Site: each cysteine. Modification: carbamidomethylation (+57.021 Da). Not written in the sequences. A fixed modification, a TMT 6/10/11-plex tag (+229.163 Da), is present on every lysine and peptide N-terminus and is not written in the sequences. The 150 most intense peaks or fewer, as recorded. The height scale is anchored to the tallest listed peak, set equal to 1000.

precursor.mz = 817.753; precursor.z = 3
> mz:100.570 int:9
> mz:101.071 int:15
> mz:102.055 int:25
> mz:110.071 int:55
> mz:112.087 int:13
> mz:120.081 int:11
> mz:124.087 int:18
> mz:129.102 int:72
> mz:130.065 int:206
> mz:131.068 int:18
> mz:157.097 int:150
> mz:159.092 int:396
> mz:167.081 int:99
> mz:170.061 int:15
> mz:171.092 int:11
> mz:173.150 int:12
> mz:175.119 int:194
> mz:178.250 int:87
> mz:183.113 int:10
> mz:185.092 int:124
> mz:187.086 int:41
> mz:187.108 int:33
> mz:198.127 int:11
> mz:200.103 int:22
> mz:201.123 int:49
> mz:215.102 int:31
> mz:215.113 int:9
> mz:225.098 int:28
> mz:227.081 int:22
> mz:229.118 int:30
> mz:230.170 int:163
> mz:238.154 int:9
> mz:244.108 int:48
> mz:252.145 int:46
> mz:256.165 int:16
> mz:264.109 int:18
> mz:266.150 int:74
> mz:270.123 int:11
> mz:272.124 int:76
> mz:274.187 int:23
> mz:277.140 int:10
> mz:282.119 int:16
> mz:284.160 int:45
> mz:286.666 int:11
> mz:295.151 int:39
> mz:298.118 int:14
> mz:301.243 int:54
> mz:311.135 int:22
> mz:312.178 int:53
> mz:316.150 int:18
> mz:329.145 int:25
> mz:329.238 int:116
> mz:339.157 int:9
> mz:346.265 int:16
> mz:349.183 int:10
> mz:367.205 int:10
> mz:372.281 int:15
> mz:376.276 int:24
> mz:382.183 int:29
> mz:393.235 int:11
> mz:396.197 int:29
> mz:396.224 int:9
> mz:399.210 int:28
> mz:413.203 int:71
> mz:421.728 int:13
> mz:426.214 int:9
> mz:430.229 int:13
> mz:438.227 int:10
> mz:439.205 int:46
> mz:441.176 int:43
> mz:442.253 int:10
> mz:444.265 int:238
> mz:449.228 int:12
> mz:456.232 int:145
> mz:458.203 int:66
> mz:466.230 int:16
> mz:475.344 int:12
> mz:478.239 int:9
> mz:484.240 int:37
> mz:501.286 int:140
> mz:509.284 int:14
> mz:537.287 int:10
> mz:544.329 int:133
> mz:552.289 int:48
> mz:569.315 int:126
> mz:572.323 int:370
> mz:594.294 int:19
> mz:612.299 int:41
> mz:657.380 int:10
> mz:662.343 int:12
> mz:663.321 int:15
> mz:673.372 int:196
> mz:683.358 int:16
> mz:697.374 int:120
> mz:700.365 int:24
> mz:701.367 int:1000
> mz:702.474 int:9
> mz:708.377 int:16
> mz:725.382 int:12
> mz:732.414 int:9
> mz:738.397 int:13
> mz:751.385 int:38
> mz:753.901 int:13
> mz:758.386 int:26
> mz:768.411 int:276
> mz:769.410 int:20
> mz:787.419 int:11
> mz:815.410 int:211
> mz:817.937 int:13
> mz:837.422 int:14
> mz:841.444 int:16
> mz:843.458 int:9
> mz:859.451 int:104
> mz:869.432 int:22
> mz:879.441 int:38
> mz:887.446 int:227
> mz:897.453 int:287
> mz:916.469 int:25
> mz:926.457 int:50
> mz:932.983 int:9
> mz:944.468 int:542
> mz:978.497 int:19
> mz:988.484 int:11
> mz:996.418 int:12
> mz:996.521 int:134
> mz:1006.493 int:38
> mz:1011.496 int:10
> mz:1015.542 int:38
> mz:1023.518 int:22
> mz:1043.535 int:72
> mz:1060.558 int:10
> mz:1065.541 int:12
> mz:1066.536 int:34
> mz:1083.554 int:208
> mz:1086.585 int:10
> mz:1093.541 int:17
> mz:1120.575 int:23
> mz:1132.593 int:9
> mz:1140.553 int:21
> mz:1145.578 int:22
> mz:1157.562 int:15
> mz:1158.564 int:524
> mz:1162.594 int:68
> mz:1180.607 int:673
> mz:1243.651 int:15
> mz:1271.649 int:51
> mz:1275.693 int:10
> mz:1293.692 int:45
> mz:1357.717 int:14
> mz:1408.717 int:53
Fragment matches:
Imm-Q: 101.071
Imm-E: 102.055
Imm-H: 110.071
Imm-R-NH3: 112.087
internal GV-CO: 129.102
internal GV: 157.097
Imm-W: 159.092
internal PS-H2O: 167.081
y1: 175.119
internal PS: 185.092
internal SV: 187.108
internal AQ: 200.103
internal DL-CO: 201.123
internal VD: 215.102
internal SH: 225.098
internal DL: 229.118
tag ion: 230.170
internal WG: 244.108
internal GSH-H2O: 264.109
internal PSV-H2O: 266.150
internal GVD: 272.124
internal GSH: 282.119
internal PSV: 284.160
y2-NH3: 295.151
a1: 301.243
internal EAQ-H2O: 311.135
y2: 312.178
internal SVE: 316.150
internal EAQ: 329.145
b1: 329.238
y3-NH3: 382.183
y3: 399.210
internal DLPS: 413.203
y4-NH3: 439.205
b2: 444.265
y8 2+: 449.228
y4: 456.232
internal WGVD: 458.203
internal PSVEA: 484.240
b3: 501.286
a4: 544.329
y5-NH3: 552.289
y5: 569.315
b4: 572.323
internal PSVEAQ: 612.299
a5: 673.372
b5-H2O: 683.358
y6: 697.374
b5: 701.367
y7-NH3: 751.385
y7: 768.411
y7 13C: 769.410
a6: 859.451
b6-H2O: 869.432
y8-H2O: 879.441
b6: 887.446
y8: 897.453
a7: 916.469
b7-H2O: 926.457
b7: 944.468
y9: 996.521
a8: 1015.542
b8: 1043.535
y10-H2O: 1065.541
y10-NH3: 1066.536
y10: 1083.554
b9-H2O: 1140.553
b9: 1158.564
y11-H2O: 1162.594
y11: 1180.607
a10: 1243.651
b10: 1271.649
y12: 1293.692
y13: 1408.717
Ranked matches: {"VDGAEWGVDLPSVEAQLGSHR": "99%"}
Monoisotopic mass: 2450.2393 Da | Backbone bonds with an ion: 20 of 20 | Species: Homo sapiens | Residues whose order the peaks leave open: none

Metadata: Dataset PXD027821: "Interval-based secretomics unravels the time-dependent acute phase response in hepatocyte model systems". organism=Homo sapiens. The sample: material: secretome (cell culture supernatant). Digestion: trypsin. Recorded on Q Exactive.